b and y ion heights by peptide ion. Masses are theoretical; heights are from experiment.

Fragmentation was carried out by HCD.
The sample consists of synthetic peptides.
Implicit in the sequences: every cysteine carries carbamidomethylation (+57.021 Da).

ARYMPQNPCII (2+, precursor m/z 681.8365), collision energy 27
132.1019 45 y1
245.1860 94 y2
374.1840 41 b6++
431.2054 171 b7++
479.7318 155 b8++
502.2694 336 y4
522.2493 477 b4
559.7471 154 b9++
616.2892 160 b10++
646.3179 146 y10++
747.3607 276 b6
841.4236 192 y7
861.4036 999 b7
1118.4869 346 b9
1231.5710 60 b10

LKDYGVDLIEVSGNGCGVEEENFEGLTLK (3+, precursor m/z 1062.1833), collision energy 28
147.1128 302 y1
260.1969 213 y2
357.2133 166 b3
361.2445 329 y3
531.3501 244 y5
660.3926 195 y6
676.3665 211 b6
791.3934 253 b7
807.4611 192 y7
898.4120 197 y16++
904.4775 267 b8
921.5040 345 y8
1017.5615 324 b9
1050.5466 412 y9
1084.4943 152 y20++
1146.6041 470 b10
1179.5892 403 y10
1245.6725 331 b11
1308.6318 999 y11
1464.7217 355 y13

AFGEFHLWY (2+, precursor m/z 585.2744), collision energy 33
182.0812 949 y1
219.1128 999 b2
276.1343 263 b3
368.1605 182 y2
405.1768 41 b4
481.2445 186 y3
618.3035 208 y4
689.3042 137 b6
765.3719 79 y5
802.3882 146 b7
894.4145 23 y6
951.4359 253 y7
988.4676 21 b8

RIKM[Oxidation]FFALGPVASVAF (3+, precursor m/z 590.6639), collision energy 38
166.0863 999 y1
237.1234 363 y2
270.1924 38 b2
346.6992 6 b5++
398.2874 19 b3
420.2335 15 b6++
455.7520 30 b7++
512.2941 26 b8++
540.8048 390 b9++
545.3228 20 b4
589.3312 151 b10++
638.8654 177 b11++
674.3839 48 b12++
692.3912 16 b5
717.9000 21 b13++
839.4597 27 b6
910.4968 74 b7
1023.5808 117 b8
1078.5931 12 y11
1080.6023 178 b9

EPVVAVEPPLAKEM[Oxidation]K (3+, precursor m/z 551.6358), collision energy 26
147.1128 11 y1
227.1026 18 b2
294.1482 26 y2
311.6651 3 y5++
326.1711 16 b3
368.2071 1 y6++
416.7335 32 y7++
423.1908 7 y3
425.2395 12 b4
465.2599 933 y8++
496.2766 15 b5
529.7812 179 y9++
551.2858 55 y4
579.3154 395 y10++
595.3450 16 b6
614.8339 999 y11++
622.3229 22 y5
664.3682 298 y12++
680.3796 1 b13++
713.9023 97 y13++
724.3876 26 b7
735.4069 9 y6
753.8973 7 b14++
762.4287 4 y14++
821.4404 2 b8
832.4597 52 y7
929.5125 150 y8
1058.5551 19 y9
1157.6234 3 y10
1228.6606 3 y11

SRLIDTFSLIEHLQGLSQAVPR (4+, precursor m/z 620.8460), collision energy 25
175.1190 52 y1
186.1237 24 y3++
272.1717 335 y2
285.6715 100 y5++
329.1876 283 y6++
343.6952 74 b6++
357.2245 14 b3
371.2401 358 y3
385.7296 25 y7++
414.2403 22 y8++
417.2294 50 b7++
442.2773 802 y4
460.7455 130 b8++
470.3085 51 b4
517.2875 41 b9++
520.9667 24 y14+++
549.9774 20 y15+++
551.9702 18 b14+++
570.3358 384 y5
570.9773 130 b15+++
573.8295 28 b10++
585.3355 122 b5
603.3411 122 y11++
608.6720 32 b16+++
637.6827 144 b17+++
638.3508 77 b11++
657.3679 516 y6
667.8624 123 y12++
686.3832 396 b6
704.0479 98 b19+++
706.8802 53 b12++
724.4044 414 y13++
763.4223 139 b13++
780.9465 259 y14++
824.4625 624 y15++
827.4516 363 b14++
827.4734 363 y8
833.4516 207 b7
855.9623 999 b15++
897.9967 58 y16++
912.5043 549 b16++
920.4836 128 b8
948.5205 31 y17++
955.5320 41 y9
956.0204 160 b17++
1020.0496 79 b18++
1033.5676 62 b9
1055.5682 57 b19++

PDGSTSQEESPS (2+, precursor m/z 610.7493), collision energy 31
203.1026 999 y2
213.0870 38 b2
290.1347 144 y3
357.1405 60 b4
673.2787 67 b7
802.3214 69 b8
931.3640 75 b9
1018.3960 83 b10

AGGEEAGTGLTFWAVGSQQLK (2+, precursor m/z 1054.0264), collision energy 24
147.1128 48 y1
260.1969 84 y2
315.1299 121 b4
444.1725 169 b5
515.2096 307 b6
516.3140 99 y4
572.2311 160 b7
603.3461 133 y5
660.3675 999 y6
673.2787 193 b8
730.3002 82 b9
759.4359 507 y7
830.4730 748 y8
843.3843 207 b10
944.4319 139 b11
1016.5524 572 y9
1091.5004 76 b12
1163.6207 400 y10
1264.6685 792 y11
1277.5797 124 b13
1348.6168 115 b14
1377.7526 157 y12
1434.7739 647 y13
1447.6852 194 b15
1535.8217 223 y14
1592.8431 580 y15
1663.8802 202 y16

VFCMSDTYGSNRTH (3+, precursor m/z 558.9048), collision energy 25
156.0768 67 y1
247.1441 196 b2
257.1244 15 y2
307.6539 6 y5++
336.1646 21 y6++
407.1747 93 b3
413.2256 14 y3
417.6963 22 y7++
468.2201 43 y8++
525.7336 30 y9++
527.2685 27 y4
538.2152 6 b4
569.2496 200 y10++
614.3005 35 y5
634.7698 346 y11++
671.3220 183 y6
714.7852 999 y12++
788.3194 255 y13++
834.3853 71 y7
841.3219 9 b7
935.4330 44 y8
1050.4600 26 y9
1137.4919 61 y10
1268.5325 11 y11

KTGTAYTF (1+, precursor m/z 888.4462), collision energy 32
267.1339 214 y2
388.2191 276 b4
430.1973 178 y3
459.2562 659 b5
622.3195 999 b6
723.3672 604 b7